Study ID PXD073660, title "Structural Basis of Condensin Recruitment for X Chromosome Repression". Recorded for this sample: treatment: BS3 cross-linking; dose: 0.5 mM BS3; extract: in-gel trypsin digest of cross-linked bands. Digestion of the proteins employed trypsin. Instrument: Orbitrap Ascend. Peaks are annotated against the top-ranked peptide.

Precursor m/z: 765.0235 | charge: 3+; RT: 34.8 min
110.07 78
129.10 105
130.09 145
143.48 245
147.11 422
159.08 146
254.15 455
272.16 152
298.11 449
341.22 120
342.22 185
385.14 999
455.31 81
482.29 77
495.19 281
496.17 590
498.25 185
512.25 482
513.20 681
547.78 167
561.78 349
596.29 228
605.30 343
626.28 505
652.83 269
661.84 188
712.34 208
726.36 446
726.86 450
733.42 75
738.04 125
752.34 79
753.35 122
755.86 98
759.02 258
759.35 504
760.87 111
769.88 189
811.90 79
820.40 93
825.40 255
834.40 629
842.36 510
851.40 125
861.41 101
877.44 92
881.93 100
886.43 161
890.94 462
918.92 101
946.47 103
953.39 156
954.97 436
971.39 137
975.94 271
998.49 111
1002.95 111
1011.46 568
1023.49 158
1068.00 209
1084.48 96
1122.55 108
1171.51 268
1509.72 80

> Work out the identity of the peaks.
147.11 y1 +K, 298.11 y2 +C[Trioxidation], 385.14 y3 +S, 513.20 y4 +Q, 626.28 y5 +I, 842.36 y7 +SE, 971.39 y8 +E, 1084.48 y9 +I, 1171.51 y10 +S, 861.41 y15(2+), 918.92 y16(2+) +D, 975.94 y17(2+) +N, 1011.46 y18(2+) +A, 1068.00 y19(2+) +I, 712.34 y19(3+), 159.08 b2 +GT, 272.16 b3 +I, 886.43 b9, 1023.49 b10 +H, 512.25 b10(2+), 1122.55 b11 +V, 561.78 b11(2+), 605.30 b12(2+) +S, 661.84 b13(2+) +I, 726.36 b14(2+) +E, 769.88 b15(2+) +S, 834.40 b16(2+) +E, 890.94 b17(2+) +I, 954.97 b18(2+) +Q, 998.49 b19(2+) +S, 129.10 y1-H2O, 130.09 y1-NH3, 495.19 y4-H2O, 496.17 y4-NH3, 953.39 y8-H2O, 1002.95 y18-NH3(2+), 254.15 b3-H2O, 596.29 b12-H2O(2+), 652.83 b13-H2O(2+), 760.87 b15-H2O(2+), 825.40 b16-H2O(2+), 881.93 b17-H2O(2+), 759.02 precursor-H2O(3+), 759.35 precursor-NH3(3+), 110.07 imm. H, 726.86 b14(2+)+i

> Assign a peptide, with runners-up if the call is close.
{"GTIANDKGEHVSIESEIQSC[Trioxidation]K": "90%"}